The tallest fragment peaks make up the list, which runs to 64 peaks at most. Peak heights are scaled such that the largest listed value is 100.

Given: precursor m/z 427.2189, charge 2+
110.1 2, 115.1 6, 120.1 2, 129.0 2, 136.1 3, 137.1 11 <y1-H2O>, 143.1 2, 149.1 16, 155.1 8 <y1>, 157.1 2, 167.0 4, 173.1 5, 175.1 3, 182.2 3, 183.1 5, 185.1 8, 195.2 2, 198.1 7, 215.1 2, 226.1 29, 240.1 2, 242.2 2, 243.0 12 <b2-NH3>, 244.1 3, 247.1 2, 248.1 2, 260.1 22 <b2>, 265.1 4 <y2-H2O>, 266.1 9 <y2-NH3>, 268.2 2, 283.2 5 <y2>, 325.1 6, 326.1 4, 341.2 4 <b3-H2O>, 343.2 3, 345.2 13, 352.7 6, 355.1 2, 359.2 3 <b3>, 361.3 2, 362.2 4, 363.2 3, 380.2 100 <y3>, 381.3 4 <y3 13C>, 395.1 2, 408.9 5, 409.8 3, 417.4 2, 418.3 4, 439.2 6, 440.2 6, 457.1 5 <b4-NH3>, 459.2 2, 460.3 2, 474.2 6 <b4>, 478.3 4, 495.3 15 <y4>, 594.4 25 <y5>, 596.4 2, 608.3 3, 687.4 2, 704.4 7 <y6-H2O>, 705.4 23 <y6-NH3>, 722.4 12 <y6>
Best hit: MQVDPQK(+8)
Certainty: very strong, 99%
Molecular formula: C29[13C]6H60N8[15N]2O12S
Protein match: Solute carrier family 25 member 3 (SLC25A3, Q00325)
Organism: Homo sapiens
Measured neutral mass: 852.423 Da

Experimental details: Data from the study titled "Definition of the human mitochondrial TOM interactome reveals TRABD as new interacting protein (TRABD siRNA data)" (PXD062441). Derived from Homo sapiens. Sample conditions: strain: HEK293 Flp-In T-REx; material: whole cell lysate; medium: SILAC DMEM high glucose with 10% dialyzed FBS; time: 72 h after siRNA transfection; silac mix: TRABD siRNA versus non-targeting siRNA. Protein digestion was performed with trypsin. The peptide ions were fragmented by HCD; the mass spectrometer was Orbitrap Ascend. Fragment m/z values are accurate only to about 0.5.